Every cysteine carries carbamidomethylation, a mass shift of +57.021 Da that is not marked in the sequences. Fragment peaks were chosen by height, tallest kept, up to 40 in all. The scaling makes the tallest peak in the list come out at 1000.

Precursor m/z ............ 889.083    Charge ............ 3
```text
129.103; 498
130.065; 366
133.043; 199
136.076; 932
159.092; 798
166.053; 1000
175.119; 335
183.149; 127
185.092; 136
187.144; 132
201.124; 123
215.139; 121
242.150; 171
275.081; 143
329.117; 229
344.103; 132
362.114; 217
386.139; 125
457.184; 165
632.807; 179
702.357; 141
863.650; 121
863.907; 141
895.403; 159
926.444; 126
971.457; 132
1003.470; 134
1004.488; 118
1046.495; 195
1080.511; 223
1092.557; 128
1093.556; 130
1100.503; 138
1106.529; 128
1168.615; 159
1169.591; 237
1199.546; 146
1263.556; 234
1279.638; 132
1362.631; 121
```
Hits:
1. CNSIKVEGGTWAVYERPNFAGYM(+15.99) | 99%
Mods: oxidation on M23; Chemical formula: C118H173N31O36S2; Calculated monoisotopic mass: 2664.2101 Da; Backbone bonds with an ion: 12 of 22; Protein: Gamma-crystallin S (CRYGS, P22914); Observed mass: 2664.227 Da; Specificity: one end was not made by the enzyme; Order not shown by the fragments: C1-N2, I4-V6, E7-T10, W11-A12, R16-F19
Fragment assignments: 133.043 = a1; 136.076 = imm. Y; 159.092 = imm. W; 166.053 = y1; 201.124 = int SI; 275.081 = b2; 329.117 = y2; 344.103 = b3-H2O; 362.114 = b3; 386.139 = y3; 457.184 = y4; 702.357 = b6; 971.457 = y8; 1046.495 = b10; 1100.503 = y9; 1199.546 = y10-CH4SO; 1263.556 = y10; 1362.631 = y11

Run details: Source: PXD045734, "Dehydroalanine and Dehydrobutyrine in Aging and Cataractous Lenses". This one is from Homo sapiens. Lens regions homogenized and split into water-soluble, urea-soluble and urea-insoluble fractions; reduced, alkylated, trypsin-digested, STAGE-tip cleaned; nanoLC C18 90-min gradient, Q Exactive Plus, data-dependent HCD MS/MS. Conditions of this sample: material: lens fiber cells; extract: urea-insoluble fraction; lens region: outer nucleus. The protease used was trypsin. Frag. method: HCD.